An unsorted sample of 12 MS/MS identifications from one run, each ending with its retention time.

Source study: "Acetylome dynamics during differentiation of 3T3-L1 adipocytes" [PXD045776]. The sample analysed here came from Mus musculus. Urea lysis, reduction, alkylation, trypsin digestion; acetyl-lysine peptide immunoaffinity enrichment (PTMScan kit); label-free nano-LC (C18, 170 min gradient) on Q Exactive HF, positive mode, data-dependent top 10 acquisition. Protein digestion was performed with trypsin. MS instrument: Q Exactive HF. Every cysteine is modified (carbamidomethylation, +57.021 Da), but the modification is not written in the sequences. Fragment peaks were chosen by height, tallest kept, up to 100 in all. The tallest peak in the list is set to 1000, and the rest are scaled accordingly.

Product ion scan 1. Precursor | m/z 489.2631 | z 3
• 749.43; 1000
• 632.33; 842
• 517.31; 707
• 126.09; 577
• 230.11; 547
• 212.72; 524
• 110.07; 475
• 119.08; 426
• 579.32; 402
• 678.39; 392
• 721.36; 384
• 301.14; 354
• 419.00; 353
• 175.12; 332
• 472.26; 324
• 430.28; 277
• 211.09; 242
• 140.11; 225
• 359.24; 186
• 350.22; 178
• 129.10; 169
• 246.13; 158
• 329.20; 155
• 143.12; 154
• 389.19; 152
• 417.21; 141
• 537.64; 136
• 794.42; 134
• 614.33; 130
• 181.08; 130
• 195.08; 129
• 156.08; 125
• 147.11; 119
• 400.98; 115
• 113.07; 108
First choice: LVHGQEGLDSAK[Propionyl]R 90%
Annotated peaks: y(1) = 175.12 | y(2) = 359.24 | y(3) = 430.28 | y(4) = 517.31 | y(5) = 632.33 | b(3) = 350.22 | b(7) = 721.36 | y(5)-H2O = 614.33 | immonium H = 110.07
tR = 27.7 min

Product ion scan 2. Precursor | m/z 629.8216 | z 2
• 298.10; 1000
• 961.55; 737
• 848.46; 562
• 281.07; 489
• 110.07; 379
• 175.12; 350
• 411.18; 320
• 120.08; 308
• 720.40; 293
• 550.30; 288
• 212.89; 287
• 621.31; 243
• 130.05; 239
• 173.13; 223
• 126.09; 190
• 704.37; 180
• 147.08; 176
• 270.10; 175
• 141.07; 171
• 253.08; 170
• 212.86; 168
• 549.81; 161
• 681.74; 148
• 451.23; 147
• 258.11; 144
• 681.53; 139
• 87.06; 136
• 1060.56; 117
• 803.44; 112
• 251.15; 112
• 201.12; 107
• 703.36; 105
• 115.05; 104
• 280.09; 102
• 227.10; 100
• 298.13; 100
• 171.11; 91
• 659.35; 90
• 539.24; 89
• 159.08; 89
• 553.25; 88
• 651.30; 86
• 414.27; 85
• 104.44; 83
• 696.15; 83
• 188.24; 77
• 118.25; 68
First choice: CHLQK[Acetyl]VFER 99%
Annotated peaks: y(1) = 175.12 | y(3) = 451.23 | y(4) = 550.30 | y(5) = 720.40 | y(6) = 848.46 | y(7) = 961.55 | y(8)^2+ = 549.81 | b(2) = 298.10 | b(3) = 411.18 | b(4) = 539.24 | b(2)-H2O = 280.09 | a(2) = 270.10 | parent-NH3^2+ = 621.31 | int(HL) = 251.15 | immonium H = 110.07 | immonium F = 120.08 | immonium K(ac)-NH3 = 126.09
tR = 36.0 min

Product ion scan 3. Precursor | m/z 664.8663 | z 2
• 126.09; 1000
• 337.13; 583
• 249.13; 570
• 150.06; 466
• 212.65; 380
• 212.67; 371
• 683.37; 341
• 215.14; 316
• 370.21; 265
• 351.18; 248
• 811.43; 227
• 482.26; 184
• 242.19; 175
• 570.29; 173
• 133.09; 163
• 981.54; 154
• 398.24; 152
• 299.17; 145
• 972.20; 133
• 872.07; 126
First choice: ELAQQIQK[Acetyl]VVM 99%
Annotated peaks: y(1) = 150.06 | y(2) = 249.13 | b(5) = 570.29 | b(6) = 683.37 | b(7) = 811.43 | b(8) = 981.54 | b(8)-H2O^2+ = 482.26 | a(2) = 215.14 | int(QQI) = 370.21 | int(QK[Acetyl]V) = 398.24 | immonium K(ac)-NH3 = 126.09
tR = 95.4 min

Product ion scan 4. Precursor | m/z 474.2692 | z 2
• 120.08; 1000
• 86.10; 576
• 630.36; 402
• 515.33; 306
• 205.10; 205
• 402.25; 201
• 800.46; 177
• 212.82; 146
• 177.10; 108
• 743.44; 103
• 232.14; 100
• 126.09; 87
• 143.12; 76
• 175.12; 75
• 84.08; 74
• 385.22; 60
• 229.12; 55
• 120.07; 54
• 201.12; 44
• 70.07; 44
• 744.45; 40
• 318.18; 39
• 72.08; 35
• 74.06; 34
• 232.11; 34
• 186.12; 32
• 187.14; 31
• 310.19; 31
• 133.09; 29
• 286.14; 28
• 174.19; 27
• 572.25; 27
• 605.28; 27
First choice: FGLDIK[Acetyl]GR 99%
Annotated peaks: y(1) = 175.12 | y(2) = 232.14 | y(3) = 402.25 | y(4) = 515.33 | y(5) = 630.36 | y(6) = 743.44 | y(7) = 800.46 | b(2) = 205.10 | b(3) = 318.18 | y(3)-NH3 = 385.22 | a(2) = 177.10 | int(LD-CO) = 201.12 | int(LD) = 229.12 | int(GLD) = 286.14 | immonium L/I = 86.10 | immonium F = 120.08 | immonium K(ac)-NH3 = 126.09 | immonium K(ac) = 143.12
tR = 61.7 min

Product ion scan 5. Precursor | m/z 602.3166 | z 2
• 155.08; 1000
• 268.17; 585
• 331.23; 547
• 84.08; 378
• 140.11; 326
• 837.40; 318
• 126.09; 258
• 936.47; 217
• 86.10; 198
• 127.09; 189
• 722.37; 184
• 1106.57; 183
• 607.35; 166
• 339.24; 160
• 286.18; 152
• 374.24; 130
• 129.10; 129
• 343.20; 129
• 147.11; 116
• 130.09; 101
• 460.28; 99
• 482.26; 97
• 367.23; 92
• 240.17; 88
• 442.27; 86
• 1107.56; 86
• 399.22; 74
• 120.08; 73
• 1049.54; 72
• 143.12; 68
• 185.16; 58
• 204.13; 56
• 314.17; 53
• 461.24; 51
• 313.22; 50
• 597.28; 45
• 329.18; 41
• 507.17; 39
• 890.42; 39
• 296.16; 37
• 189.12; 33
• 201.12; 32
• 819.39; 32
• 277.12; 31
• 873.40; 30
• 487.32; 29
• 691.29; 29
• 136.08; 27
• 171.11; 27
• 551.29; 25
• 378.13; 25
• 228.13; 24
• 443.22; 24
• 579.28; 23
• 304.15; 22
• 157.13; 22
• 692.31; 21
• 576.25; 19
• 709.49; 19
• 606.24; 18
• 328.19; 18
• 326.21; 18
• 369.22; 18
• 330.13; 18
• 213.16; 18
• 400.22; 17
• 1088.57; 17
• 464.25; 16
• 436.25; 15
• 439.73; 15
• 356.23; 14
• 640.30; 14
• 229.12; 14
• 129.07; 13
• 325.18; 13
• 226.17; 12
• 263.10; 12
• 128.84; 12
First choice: PGLVDDFEK[Propionyl]K 90%
Annotated peaks: y(1) = 147.11 | y(2) = 331.23 | y(3) = 460.28 | y(4) = 607.35 | y(5) = 722.37 | y(6) = 837.40 | y(7) = 936.47 | y(9) = 1106.57 | b(2) = 155.08 | b(3) = 268.17 | b(4) = 367.23 | b(5) = 482.26 | b(6) = 597.28 | b(8) = 873.40 | y(1)-H2O = 129.10 | y(1)-NH3 = 130.09 | y(2)-H2O = 313.22 | y(3)-H2O = 442.27 | y(6)-H2O = 819.39 | y(9)-H2O = 1088.57 | b(5)-H2O = 464.25 | b(6)-H2O = 579.28 | a(2) = 127.09 | a(3) = 240.17 | a(4) = 339.24 | int(GL-CO) = 143.12 | int(GL) = 171.11 | int(LV-CO) = 185.16 | int(LV) = 213.16 | int(DF) = 263.10 | int(FE) = 277.12 | int(EK[Propionyl]-CO) = 286.18 | int(EK[Propionyl]-H2O) = 296.16 | int(EK[Propionyl]) = 314.17 | int(LVD) = 328.19 | int(VDD) = 330.13 | int(DDF) = 378.13 | int(FEK[Propionyl]) = 461.24 | int(DDFE) = 507.17 | immonium K-NH3 = 84.08 | immonium L/I = 86.10 | immonium F = 120.08
tR = 65.4 min

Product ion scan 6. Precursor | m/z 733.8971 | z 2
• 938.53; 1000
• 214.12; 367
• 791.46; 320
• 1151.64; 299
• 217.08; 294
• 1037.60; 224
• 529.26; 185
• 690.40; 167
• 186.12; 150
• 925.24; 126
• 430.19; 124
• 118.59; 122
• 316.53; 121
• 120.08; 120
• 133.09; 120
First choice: TDVNVFTTILTSR 99%
Annotated peaks: y(6) = 690.40 | y(7) = 791.46 | y(8) = 938.53 | y(9) = 1037.60 | y(10) = 1151.64 | b(2) = 217.08 | b(4) = 430.19 | b(5) = 529.26 | int(VN-CO) = 186.12 | int(VN) = 214.12 | immonium F = 120.08
tR = 98.0 min

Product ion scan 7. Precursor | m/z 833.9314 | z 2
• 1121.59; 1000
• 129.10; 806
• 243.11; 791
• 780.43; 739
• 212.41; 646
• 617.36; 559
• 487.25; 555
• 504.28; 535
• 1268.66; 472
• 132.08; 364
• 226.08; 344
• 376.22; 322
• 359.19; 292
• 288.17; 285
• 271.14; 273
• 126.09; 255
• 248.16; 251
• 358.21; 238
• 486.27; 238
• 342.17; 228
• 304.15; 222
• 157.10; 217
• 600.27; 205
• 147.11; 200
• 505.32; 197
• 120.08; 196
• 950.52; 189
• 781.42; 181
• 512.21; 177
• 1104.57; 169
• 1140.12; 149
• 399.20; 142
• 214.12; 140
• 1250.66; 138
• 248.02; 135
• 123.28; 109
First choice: GVNQFGNK[Acetyl]YIQQTK 99%
Annotated peaks: y(1) = 147.11 | y(2) = 248.16 | y(3) = 376.22 | y(4) = 504.28 | y(5) = 617.36 | y(6) = 780.43 | y(7) = 950.52 | y(9) = 1121.59 | y(10) = 1268.66 | b(2) = 157.10 | b(3) = 271.14 | b(4) = 399.20 | y(3)-H2O = 358.21 | y(3)-NH3 = 359.19 | y(4)-H2O = 486.27 | y(4)-NH3 = 487.25 | y(9)-NH3 = 1104.57 | y(10)-H2O = 1250.66 | a(2) = 129.10 | int(VN) = 214.12 | int(NQ) = 243.11 | immonium F = 120.08 | immonium K(ac)-NH3 = 126.09
tR = 52.1 min

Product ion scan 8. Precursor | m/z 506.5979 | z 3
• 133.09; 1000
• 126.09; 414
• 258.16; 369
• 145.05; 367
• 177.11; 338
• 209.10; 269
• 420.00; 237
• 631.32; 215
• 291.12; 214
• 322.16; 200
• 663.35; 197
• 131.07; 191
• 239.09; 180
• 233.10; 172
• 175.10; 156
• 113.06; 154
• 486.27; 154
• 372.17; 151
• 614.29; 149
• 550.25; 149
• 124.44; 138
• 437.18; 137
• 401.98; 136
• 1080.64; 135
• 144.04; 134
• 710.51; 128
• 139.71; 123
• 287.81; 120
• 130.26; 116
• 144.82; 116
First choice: AHYLEK[Acetyl]ALLDM[Oxidation]R 99%
Annotated peaks: y(2) = 322.16 | y(3) = 437.18 | y(4) = 550.25 | y(5) = 663.35 | b(2) = 209.10 | b(3) = 372.17 | b(5) = 614.29 | y(2)-CH4SO = 258.16 | y(4)-CH4SO = 486.27 | immonium K(ac)-NH3 = 126.09
tR = 58.1 min

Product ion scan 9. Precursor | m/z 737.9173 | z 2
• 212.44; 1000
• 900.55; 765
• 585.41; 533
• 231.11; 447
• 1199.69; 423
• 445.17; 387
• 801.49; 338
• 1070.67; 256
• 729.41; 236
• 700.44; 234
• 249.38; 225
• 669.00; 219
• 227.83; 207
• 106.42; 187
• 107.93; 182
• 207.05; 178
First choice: QFEGIVTDLIK[Propionyl]R 90%
Annotated peaks: y(4) = 585.41 | y(5) = 700.44 | y(6) = 801.49 | y(7) = 900.55 | y(9) = 1070.67 | y(10) = 1199.69 | b(4)-NH3 = 445.17 | parent-NH3^2+ = 729.41
tR = 94.3 min

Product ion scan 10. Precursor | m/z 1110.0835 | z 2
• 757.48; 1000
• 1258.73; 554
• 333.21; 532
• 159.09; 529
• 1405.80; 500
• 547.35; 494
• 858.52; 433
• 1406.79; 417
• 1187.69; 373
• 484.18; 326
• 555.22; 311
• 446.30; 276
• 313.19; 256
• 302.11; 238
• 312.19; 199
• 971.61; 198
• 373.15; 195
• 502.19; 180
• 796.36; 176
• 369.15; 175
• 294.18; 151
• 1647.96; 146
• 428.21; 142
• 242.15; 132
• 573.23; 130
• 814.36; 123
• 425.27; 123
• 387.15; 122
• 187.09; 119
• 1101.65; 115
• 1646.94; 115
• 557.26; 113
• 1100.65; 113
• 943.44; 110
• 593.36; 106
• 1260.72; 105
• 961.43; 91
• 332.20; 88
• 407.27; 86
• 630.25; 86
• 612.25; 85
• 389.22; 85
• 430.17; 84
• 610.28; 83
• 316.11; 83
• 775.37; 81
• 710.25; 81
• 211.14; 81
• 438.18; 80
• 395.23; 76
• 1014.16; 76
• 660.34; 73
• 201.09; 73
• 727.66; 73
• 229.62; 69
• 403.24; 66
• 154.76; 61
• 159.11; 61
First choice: EAWDAGK[Propionyl]FASEITPITISVK 90%
Annotated peaks: y(3) = 333.21 | y(4) = 446.30 | y(5) = 547.35 | y(7) = 757.48 | y(8) = 858.52 | y(9) = 971.61 | y(10) = 1100.65 | y(11) = 1187.69 | y(12) = 1258.73 | y(13) = 1405.80 | y(15) = 1646.94 | b(2) = 201.09 | b(4) = 502.19 | b(5) = 573.23 | b(6) = 630.25 | b(7) = 814.36 | b(8) = 961.43 | b(3)-H2O = 369.15 | b(4)-H2O = 484.18 | b(5)-H2O = 555.22 | b(6)-H2O = 612.25 | b(7)-H2O = 796.36 | b(8)-H2O = 943.44 | int(PI) = 211.14 | int(GK[Propionyl]) = 242.15 | int(ITP-H2O) = 294.18 | int(WD) = 302.11 | int(ITP) = 312.19 | int(AGK[Propionyl]) = 313.19 | int(K[Propionyl]F) = 332.20 | int(AWD) = 373.15 | int(GK[Propionyl]F) = 389.22 | int(K[Propionyl]FA) = 403.24 | int(ITPI) = 425.27 | int(DAGK[Propionyl]) = 428.21 | int(WDAG) = 430.17 | immonium W = 159.09 | y(10) isotope = 1101.65
tR = 109.0 min

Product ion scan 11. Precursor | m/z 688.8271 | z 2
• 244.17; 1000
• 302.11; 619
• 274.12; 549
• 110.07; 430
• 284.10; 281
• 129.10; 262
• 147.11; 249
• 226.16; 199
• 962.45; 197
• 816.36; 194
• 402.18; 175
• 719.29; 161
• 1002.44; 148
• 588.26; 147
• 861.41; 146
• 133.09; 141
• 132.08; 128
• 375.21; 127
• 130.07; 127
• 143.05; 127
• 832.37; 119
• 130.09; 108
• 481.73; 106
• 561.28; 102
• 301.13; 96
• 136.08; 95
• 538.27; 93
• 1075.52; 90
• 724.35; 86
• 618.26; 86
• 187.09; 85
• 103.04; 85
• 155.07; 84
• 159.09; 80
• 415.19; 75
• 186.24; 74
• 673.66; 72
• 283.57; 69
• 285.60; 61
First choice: DWLTHYWMPK 99%
Annotated peaks: y(1) = 147.11 | y(2) = 244.17 | y(3) = 375.21 | y(4) = 561.28 | y(5) = 724.35 | y(6) = 861.41 | y(7) = 962.45 | y(7)^2+ = 481.73 | y(8)^2+ = 538.27 | b(2) = 302.11 | b(3) = 415.19 | b(6) = 816.36 | b(7) = 1002.44 | y(1)-H2O = 129.10 | y(1)-NH3 = 130.09 | y(2)-H2O = 226.16 | b(2)-H2O = 284.10 | a(2) = 274.12 | int(HY) = 301.13 | int(THY) = 402.18 | int(THYW) = 588.26 | immonium H = 110.07 | immonium Y = 136.08 | immonium W = 159.09
tR = 86.2 min

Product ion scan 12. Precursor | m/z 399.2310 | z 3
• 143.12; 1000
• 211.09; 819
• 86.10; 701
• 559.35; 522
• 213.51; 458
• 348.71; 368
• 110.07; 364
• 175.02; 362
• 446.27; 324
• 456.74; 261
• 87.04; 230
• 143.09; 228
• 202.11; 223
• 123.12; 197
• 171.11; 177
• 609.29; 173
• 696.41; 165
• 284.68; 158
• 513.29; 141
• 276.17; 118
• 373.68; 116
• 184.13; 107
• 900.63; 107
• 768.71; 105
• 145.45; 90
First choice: GLLDTHLK[Acetyl]TR 99%
Annotated peaks: y(2) = 276.17 | y(3) = 446.27 | y(4) = 559.35 | y(5) = 696.41 | y(5)^2+ = 348.71 | y(7)^2+ = 456.74 | y(8)^2+ = 513.29 | b(2) = 171.11 | a(2) = 143.12 | immonium L/I = 86.10 | immonium H = 110.07
tR = 50.0 min